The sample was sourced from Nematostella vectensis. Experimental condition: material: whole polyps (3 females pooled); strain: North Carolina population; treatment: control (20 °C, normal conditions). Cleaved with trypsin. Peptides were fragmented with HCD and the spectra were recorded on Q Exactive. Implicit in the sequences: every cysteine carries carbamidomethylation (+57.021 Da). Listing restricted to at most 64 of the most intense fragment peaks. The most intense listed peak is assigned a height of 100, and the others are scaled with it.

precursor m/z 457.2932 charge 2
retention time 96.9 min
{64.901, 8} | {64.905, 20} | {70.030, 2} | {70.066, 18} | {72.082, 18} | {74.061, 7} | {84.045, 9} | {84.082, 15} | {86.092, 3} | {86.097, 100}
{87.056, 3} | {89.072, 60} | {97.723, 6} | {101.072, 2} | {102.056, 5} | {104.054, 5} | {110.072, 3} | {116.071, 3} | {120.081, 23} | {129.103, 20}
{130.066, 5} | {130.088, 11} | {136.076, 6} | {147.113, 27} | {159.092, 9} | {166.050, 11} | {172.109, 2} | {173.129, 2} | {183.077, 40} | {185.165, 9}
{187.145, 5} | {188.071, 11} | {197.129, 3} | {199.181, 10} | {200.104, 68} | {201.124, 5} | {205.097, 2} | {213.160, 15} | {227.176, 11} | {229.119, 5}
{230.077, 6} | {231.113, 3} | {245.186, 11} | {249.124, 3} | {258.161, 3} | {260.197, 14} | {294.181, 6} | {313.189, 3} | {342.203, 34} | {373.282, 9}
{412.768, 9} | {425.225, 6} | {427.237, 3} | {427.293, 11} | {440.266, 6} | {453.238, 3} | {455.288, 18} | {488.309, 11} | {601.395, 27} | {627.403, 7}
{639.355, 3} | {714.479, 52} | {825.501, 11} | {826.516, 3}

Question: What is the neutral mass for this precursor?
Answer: 912.572 Da = 2 × (m/z − 1.00728).

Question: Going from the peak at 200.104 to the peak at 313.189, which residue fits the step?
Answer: Gap 113.085: leucine or isoleucine (L/I), residue mass 113.084.

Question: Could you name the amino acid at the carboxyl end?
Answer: Lysine [K].

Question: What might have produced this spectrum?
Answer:
- AQILDLIK: secure, 99%

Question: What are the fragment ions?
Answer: L/I immonium (86.097) | b2 (200.104) | y6 (714.479) | b2-NH3 (183.077) | internal ILD (342.203) | y1 (147.113) | y5 (601.395) | y1-H2O (129.103) | internal ILDL (455.288) | K-NH3 immonium (84.082) | y2 (260.197) | internal IL (227.176) | y4 (488.309) | y1-NH3 (130.088) | internal IL-CO (199.181) | Q-NH3 immonium (84.045) | y7-H2O++ (412.768) | y3 (373.282) | internal LD (229.119) | internal LD-CO (201.124) | b3 (313.189) | Q immonium (101.072) | a2 (172.109)

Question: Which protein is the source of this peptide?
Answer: Calcium-transporting ATPase (NEMVEDRAFT_v1g160437, A7RM93), residues 546 to 553.

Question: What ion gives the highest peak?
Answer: The peak at m/z 86.097 is the ion L/I immonium, which here means the immonium ion of leucine or isoleucine.

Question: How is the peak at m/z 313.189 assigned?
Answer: What appears at m/z 313.189 is b3, namely the first 3 residues (AQI), charge 1+.

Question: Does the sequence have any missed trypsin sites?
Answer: No.